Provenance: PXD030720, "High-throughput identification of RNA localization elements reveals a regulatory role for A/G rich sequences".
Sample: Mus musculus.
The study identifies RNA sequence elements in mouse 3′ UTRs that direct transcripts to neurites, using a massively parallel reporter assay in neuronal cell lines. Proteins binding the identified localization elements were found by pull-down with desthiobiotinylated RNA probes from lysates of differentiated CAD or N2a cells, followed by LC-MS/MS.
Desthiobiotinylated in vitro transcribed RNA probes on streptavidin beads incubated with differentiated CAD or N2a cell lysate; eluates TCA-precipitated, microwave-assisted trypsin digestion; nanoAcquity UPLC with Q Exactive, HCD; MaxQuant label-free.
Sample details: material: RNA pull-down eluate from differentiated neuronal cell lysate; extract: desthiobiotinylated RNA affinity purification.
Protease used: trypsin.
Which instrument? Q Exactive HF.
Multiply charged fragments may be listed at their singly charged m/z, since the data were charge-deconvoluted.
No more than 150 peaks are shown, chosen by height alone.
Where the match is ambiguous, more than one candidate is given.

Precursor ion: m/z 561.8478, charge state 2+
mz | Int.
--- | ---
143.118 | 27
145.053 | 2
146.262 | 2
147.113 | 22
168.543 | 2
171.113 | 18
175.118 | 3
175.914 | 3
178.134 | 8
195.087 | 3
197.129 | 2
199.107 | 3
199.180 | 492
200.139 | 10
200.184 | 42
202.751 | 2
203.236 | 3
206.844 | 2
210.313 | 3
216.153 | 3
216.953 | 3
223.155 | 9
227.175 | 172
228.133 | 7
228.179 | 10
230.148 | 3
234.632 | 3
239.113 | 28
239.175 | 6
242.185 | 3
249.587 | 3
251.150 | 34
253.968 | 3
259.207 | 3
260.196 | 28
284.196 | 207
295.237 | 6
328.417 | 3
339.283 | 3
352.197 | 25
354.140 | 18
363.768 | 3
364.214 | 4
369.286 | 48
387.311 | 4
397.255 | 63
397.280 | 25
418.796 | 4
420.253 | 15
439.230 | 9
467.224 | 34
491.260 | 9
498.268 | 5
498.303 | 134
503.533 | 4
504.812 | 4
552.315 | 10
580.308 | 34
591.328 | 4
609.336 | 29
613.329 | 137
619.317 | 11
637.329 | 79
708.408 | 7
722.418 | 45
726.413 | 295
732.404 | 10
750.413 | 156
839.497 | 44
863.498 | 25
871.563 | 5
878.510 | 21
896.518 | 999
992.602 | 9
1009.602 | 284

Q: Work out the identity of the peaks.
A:
143.118 → int. LG-CO
147.113 → y1
171.113 → int. LG
199.180 → a2
200.184 → a2 isotope
223.155 → int. HL-CO
227.175 → b2
228.179 → b2 isotope
239.113 → int. TH
242.185 → y2-H2O
251.150 → int. HL
260.196 → y2
284.196 → b3
352.197 → int. THL
354.140 → int. DTH
369.286 → a4
397.255 → y3
397.280 → b4
420.253 → y7^2
467.224 → int. LDTH
498.303 → y4
613.329 → y5
708.408 → y6-H2O
726.413 → y6
839.497 → y7
863.498 → b8
878.510 → y8-H2O
896.518 → y8
1009.602 → y9

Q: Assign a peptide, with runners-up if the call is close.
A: ILGLLDTHLK - secure, 99%